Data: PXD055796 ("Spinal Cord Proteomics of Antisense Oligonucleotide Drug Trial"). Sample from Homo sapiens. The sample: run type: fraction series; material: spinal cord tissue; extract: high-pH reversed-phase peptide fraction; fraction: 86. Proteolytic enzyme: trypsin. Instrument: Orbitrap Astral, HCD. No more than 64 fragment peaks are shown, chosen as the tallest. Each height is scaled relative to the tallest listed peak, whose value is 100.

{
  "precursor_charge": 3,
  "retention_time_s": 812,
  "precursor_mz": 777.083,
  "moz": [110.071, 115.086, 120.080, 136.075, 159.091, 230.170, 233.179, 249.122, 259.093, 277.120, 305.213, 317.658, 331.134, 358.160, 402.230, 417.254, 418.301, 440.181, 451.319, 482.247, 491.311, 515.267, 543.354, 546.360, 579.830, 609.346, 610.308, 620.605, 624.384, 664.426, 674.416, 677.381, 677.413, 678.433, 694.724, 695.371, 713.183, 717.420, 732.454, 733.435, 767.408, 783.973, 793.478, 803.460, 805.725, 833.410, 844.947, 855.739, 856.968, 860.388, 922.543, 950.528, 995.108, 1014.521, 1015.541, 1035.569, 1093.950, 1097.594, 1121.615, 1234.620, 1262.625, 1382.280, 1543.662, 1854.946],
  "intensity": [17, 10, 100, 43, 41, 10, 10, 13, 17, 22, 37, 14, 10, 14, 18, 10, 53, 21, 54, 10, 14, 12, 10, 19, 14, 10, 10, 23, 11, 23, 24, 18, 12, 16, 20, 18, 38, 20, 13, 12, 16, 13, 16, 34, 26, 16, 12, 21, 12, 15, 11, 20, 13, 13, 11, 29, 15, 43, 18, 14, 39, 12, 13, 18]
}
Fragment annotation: 451.319 is y1 +K(tmtpro), 664.426 is y4 +GGV, 793.478 is y5 +E, 418.301 is b1 +(tmtpro)-L, 546.360 is b2 +Q, 674.416 is b3 +Q, 803.460 is b4 +E, 950.528 is b5 +F, 1097.594 is b6 +F, 922.543 is y6-H2O, 440.181 is internal FYE, 120.080 is Imm-F, 136.075 is Imm-Y, 305.213 is whole tag
Interpretation: (tmtpro)-LQQEFFYEFEGGVK(tmtpro) 0.99
Chemical formula: C98[13C]14H163N19[15N]4O30
Explained intensity: 38%
Cleavages seen: 9 of 13
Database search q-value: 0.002
Taxon: Homo sapiens